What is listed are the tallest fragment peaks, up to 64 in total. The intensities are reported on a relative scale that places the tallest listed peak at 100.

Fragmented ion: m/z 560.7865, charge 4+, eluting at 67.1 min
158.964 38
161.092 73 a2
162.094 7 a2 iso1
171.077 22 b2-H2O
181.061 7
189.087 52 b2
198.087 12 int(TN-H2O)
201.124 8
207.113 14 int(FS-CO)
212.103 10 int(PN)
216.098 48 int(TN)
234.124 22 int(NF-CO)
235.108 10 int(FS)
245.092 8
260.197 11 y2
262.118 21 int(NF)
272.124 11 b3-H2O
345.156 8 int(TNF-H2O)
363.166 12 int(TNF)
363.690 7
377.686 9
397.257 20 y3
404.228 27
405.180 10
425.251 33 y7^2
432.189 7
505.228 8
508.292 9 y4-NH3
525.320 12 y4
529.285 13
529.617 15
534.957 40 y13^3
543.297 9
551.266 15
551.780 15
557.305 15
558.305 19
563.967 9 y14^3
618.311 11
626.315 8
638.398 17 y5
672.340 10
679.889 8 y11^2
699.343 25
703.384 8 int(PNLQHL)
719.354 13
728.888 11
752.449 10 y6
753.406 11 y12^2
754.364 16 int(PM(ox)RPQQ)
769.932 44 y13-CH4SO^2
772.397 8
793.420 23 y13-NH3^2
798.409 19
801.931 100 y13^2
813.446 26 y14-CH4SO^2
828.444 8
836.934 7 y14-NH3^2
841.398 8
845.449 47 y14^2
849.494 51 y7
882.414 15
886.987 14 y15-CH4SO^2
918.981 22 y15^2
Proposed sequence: TSTNFSPM(ox)RPQQPNLQHLK, almost certain, 99%
PTMs: oxidation on M8
Chemical formula: C96H154N30O30S
Theoretical neutral mass: 2239.1168 Da
Explained intensity: 70%
Bonds covered: 12 of 18
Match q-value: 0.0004
Protein: PHD finger protein 3 (PHF3, Q92576)
Position in protein: 1791-1809
Taxon: Homo sapiens
Residues the ladder does not order: T1-S2, T3-N4, R9-Q12, L18-K19

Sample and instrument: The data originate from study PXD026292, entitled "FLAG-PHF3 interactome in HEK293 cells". The sample was obtained from Homo sapiens. Sample conditions: strain: HEK293T; material: cells (anti-FLAG immunoprecipitate); time: 48 h after transfection. Proteins were proteolysed with trypsin. Instrument: Q Exactive, HCD.